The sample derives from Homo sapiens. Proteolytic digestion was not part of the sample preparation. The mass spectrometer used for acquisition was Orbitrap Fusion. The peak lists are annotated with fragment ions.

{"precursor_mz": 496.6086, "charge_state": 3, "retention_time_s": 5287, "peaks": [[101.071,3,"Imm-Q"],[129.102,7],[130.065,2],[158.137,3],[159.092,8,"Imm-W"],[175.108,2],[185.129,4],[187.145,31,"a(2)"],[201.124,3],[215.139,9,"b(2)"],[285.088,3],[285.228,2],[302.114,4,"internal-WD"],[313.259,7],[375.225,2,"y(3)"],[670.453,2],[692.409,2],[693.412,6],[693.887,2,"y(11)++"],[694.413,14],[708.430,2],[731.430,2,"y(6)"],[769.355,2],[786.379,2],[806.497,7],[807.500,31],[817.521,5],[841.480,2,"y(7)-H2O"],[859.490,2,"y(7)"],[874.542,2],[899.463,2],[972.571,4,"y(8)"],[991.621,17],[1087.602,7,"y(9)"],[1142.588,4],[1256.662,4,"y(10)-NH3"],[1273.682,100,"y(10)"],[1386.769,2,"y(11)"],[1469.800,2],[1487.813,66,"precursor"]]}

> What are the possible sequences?
1. TLWDIQKDLKDL (99%)

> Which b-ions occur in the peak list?
b2.

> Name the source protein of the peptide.
L-lactate dehydrogenase B chain (LDHB, P07195), residues 323 to 334.

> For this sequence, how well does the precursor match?
m/z (calc) = 496.6083; error = +0.6 ppm.